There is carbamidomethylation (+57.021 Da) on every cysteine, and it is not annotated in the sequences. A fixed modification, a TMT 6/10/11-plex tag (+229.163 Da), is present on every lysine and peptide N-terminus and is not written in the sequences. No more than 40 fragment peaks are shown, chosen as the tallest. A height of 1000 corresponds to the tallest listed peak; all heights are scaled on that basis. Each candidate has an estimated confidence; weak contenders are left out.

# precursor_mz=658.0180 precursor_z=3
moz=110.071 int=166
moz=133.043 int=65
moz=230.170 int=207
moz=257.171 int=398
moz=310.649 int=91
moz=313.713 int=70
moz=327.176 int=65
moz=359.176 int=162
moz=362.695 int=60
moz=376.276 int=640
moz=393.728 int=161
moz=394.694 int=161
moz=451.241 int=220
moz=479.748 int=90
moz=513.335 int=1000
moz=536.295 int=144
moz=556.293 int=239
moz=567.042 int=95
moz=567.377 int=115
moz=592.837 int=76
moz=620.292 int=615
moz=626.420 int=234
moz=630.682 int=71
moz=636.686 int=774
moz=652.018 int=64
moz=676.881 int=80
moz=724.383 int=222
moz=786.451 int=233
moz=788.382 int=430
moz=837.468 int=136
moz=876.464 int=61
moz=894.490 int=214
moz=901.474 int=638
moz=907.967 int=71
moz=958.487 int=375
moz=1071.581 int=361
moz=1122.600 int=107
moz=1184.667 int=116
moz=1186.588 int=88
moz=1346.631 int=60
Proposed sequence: EM(+15.99)NPALGIDCLHK
Confidence in the match: 99%
Mods: oxidation on M2 | Mass error: -0.1 ppm | Matched intensity: 89% | Protein: T-complex protein 1 subunit epsilon (CCT5, P48643) | Species: Homo sapiens | Neutral mass: 1971.032 Da
Ions assigned:
immonium H 110.071
immonium C(cam) 133.043
intact tag 230.170
y2^2 257.171
y3^2 313.713
y1 376.276
y4^2 393.728
y5^2 451.241
y2 513.335
y7^2 536.295
b3-CH4SO 556.293
y8^2 592.837
b3 620.292
y3 626.420
precursor-CH4SO^3 636.686
precursor-H2O^3 652.018
y10^2 676.881
b5-CH4SO 724.383
y4 786.451
b5 788.382
b6-CH4SO 837.468
b7-CH4SO 894.490
b6 901.474
b7 958.487
b8 1071.581
b9-CH4SO 1122.600
y8 1184.667
b9 1186.588
b10 1346.631

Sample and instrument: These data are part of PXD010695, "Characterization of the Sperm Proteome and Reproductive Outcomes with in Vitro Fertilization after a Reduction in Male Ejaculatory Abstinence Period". The analysed material came from Homo sapiens. Recorded for this sample: material: sperm from semen; clinical group: normal. The sample was digested using trypsin. MS instrument: Orbitrap Fusion | fragmentation: HCD.